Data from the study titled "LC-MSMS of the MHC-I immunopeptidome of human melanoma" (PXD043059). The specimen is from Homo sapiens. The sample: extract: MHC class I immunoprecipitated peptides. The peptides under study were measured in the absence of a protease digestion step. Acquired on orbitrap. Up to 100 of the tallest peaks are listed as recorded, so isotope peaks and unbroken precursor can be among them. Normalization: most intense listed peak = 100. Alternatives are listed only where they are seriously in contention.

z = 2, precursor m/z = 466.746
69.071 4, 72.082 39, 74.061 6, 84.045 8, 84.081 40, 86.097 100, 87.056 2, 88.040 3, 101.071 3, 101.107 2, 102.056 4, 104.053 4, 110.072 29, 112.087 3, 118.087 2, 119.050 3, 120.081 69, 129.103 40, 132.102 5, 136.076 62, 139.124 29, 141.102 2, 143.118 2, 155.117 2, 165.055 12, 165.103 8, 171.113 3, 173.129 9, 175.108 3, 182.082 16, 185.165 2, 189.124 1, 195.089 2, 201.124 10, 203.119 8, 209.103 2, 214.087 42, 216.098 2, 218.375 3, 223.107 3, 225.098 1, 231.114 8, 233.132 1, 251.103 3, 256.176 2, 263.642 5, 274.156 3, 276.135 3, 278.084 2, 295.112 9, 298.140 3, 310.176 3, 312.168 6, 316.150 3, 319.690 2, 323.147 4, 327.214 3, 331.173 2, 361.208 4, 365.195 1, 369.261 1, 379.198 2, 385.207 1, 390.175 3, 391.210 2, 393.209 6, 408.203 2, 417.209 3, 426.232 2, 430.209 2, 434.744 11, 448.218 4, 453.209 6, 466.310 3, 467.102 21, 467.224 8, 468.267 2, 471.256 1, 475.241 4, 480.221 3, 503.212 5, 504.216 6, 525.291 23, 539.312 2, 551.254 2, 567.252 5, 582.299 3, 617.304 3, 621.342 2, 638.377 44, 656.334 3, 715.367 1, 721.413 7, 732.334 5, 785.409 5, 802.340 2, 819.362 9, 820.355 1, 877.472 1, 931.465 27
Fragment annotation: 118.09: y1; 175.11: y2; 312.17: y3; 525.29: y5; 638.38: y6; 319.69: y6^2+; 785.41: y7; 393.21: y7^2+; 295.11: b2; 621.34: y6-NH3; 721.41: y7-CH4SO; 361.21: y7-CH4SO^2+; 231.11: b2-CH4SO; 434.74: prec-CH4SO^2+; 327.21: internal LGR; 72.08: imm(V); 86.10: imm(L/I); 104.05: imm(M); 110.07: imm(H); 112.09: imm(R-NH3); 120.08: imm(F)
Best candidate: FM[Oxidation]LGRHGV (fairly confident, 90%)
PTMs: oxidation on M2
Elemental formula: C41H65N13O10S
Explained intensity: 42%
Bonds covered: 6 of 7
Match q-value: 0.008
Protein match: 26S proteasome non-ATPase regulatory subunit 2 (PSMD2, Q13200)
Organism: Homo sapiens
Neutral mass: 931.477 Da
Order not shown by the fragments: G4-R5